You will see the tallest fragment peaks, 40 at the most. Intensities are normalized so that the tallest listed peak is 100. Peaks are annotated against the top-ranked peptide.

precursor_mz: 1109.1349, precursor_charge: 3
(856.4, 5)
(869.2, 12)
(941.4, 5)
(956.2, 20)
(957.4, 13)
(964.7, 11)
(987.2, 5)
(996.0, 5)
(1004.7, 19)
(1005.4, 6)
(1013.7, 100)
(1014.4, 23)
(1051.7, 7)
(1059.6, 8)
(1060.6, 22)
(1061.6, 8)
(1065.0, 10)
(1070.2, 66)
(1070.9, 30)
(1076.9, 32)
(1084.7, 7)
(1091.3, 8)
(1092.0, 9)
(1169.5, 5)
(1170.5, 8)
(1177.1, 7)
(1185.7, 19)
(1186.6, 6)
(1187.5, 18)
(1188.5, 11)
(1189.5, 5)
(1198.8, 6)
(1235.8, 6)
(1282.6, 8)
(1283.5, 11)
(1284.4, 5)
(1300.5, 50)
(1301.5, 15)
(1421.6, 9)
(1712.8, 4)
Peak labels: 869.2: y7, 956.2: y8, 964.7: y17^2+, 1013.7: y18^2+, 1070.2: y19^2+, 1421.6: y25^2+, 1187.5: b11, 1300.5: b12, 1185.7: b22^2+, 1169.5: b11-H2O, 1282.6: b12-H2O, 1283.5: b12-NH3, 1076.9: prec-H3PO4^3+, 1188.5: b11 isotope, 1284.4: b12-NH3 isotope, 1301.5: b12 isotope
Suggested sequence: QADVADQQTTELPAENGETENQSPAS(ph)EEEK
Probability: 65%
Other contenders: QADVADQQTTELPAENGETENQS(ph)PASEEEK, probability 25%
The peaks do not settle the modification site.
From protein: Non-histone chromosomal protein HMG-14 (Hmgn1, P18608)
Residues: 62-91
Protein's organism: Mus musculus

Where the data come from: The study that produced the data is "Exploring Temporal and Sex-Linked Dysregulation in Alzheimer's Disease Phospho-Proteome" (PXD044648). Biological source: Mus musculus. Hippocampus lysed in 2% SDS with protease/phosphatase inhibitors, FASP digestion with LysC/trypsin, C18 desalting, TiO2 phosphopeptide enrichment; 300 ng injected, randomized; NanoAcquity UPLC with Orbitrap Elite LC-MS/MS. Sample details: material: hippocampus; time: 9 months of age; extract: TiO2-enriched phosphopeptides. The sample was digested using trypsin. The instrument in this experiment was LTQ Orbitrap Elite; ions were fragmented by CID. Fragments were measured at unit resolution, so match them within 0.5 m/z.